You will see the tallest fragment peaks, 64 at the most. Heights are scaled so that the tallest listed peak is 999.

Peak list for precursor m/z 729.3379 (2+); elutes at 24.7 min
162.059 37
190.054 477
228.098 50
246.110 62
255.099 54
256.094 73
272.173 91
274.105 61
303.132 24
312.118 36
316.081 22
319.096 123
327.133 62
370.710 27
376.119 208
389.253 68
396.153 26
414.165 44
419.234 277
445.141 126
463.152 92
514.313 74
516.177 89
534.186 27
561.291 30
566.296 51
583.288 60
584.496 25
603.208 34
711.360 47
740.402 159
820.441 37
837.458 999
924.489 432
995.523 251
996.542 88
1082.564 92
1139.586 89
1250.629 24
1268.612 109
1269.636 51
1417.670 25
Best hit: (ac)-M(ox)EGSASPPEK(gg)PR (0.99)
Modifications: acetylation on the N-terminus, oxidation on M1 and a diglycine remnant of ubiquitin on K10 | Intensity explained: 89% | Bonds covered: 9 of 11 | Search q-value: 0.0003 | From protein: Proton-coupled folate transporter (SLC46A1, Q96NT5) | Order taken from the database: P8-E9, P11-R12
Fragment matches: 272.17 y2 +PR, 514.31 y3 +K(gg), 740.40 y5 +PE, 837.46 y6 +P, 419.23 y6 2+, 924.49 y7 +S, 995.52 y8 +A, 1082.56 y9 +S, 1139.59 y10 +G, 1268.61 y11 +E, 190.05 b1 +(ac)-M(ox), 319.10 b2 +E, 376.12 b3 +G, 463.15 b4 +S, 534.19 b5 +A, 820.44 y6-NH3, 561.29 y10-H2O 2+, 1250.63 y11-H2O, 255.10 b2-CH4SO, 312.12 b3-CH4SO, 445.14 b4-H2O, 516.18 b5-H2O, 603.21 b6-H2O, 162.06 a1, 228.10 int(SAS-H2O), 246.11 int(SAS), 256.09 int(EGS-H2O), 274.11 int(EGS), 303.13 int(GSAS), 566.30 int(PPEK(gg))

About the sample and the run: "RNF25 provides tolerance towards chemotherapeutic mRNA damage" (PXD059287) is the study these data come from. Sample from Homo sapiens. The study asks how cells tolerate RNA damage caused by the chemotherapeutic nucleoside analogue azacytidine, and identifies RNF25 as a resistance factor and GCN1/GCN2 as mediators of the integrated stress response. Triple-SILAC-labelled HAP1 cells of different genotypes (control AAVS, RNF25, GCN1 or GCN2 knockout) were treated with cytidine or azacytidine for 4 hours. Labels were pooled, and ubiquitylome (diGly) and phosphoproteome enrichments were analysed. Enzymatic digestion was performed using trypsin. Note that the data were acquired on Q Exactive Plus with HCD fragmentation.